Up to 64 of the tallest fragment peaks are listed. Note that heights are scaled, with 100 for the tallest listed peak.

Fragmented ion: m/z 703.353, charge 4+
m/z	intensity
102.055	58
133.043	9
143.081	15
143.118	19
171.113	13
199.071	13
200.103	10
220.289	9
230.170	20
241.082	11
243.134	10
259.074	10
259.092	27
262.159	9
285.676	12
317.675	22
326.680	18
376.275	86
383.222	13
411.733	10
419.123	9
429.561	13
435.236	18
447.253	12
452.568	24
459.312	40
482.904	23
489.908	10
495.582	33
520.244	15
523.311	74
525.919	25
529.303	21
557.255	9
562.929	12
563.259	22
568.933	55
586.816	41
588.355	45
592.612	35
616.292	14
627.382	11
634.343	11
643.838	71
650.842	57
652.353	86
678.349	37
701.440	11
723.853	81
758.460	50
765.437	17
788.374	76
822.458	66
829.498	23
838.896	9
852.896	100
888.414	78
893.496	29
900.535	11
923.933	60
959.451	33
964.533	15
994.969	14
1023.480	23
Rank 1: (+229.16)-VRPNPTYDNC(+57.02)EEAAAAGLEM(+15.99)K(+229.16)
Reliability: secure, 99%
PTMs: a TMT 6/10/11-plex tag on the N-terminus, carbamidomethylation on C10, oxidation on M20 and a TMT 6/10/11-plex tag on K21
Neutral mass: 2809.383 Da
Residues whose order the peaks leave open: V1-Y7
Assignments:
m/z 102.055: immonium E
m/z 133.043: immonium C(cam)
m/z 143.081: internal-AA
m/z 143.118: internal-GL-CO
m/z 171.113: internal-GL
m/z 200.103: internal-AAG
m/z 230.170: whole tag
m/z 241.082: internal-EE-H2O
m/z 243.134: internal-LE
m/z 259.092: internal-EE
m/z 262.159: y2²⁺
m/z 317.675: y3-H2O²⁺
m/z 326.680: y3²⁺
m/z 376.275: y1
m/z 383.222: y4²⁺
m/z 411.733: y5²⁺
m/z 419.123: internal-C(+57.02)EE
m/z 447.253: y6²⁺
m/z 459.312: y2-CH4SO
m/z 523.311: y2
m/z 529.303: b7²⁺
m/z 586.816: b8²⁺
m/z 588.355: y3-CH4SO
m/z 634.343: y3-H2O
m/z 643.838: b9²⁺
m/z 652.353: y3
m/z 701.440: y4-CH4SO
m/z 723.853: b10²⁺
m/z 758.460: y5-CH4SO
m/z 765.437: y4
m/z 788.374: b11²⁺
m/z 822.458: y5
m/z 829.498: y6-CH4SO
m/z 852.896: b12²⁺
m/z 888.414: b13²⁺
m/z 893.496: y6
m/z 900.535: y7-CH4SO
m/z 923.933: b14²⁺
m/z 959.451: b15²⁺
m/z 964.533: y7
m/z 994.969: b16²⁺
m/z 1023.480: b17²⁺

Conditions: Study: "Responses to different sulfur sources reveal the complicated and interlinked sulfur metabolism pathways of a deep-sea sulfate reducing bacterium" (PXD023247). Species: Oceanidesulfovibrio marinus. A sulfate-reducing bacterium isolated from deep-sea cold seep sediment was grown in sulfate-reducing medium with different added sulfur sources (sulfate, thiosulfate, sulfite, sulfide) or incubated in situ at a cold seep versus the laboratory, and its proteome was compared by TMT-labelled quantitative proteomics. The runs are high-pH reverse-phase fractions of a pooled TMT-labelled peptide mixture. Recorded for this sample: run type: fraction series; strain: CS1; material: cells. Peptides were produced with trypsin as the protease. Precursors were fragmented using HCD; instrument: Q Exactive Plus.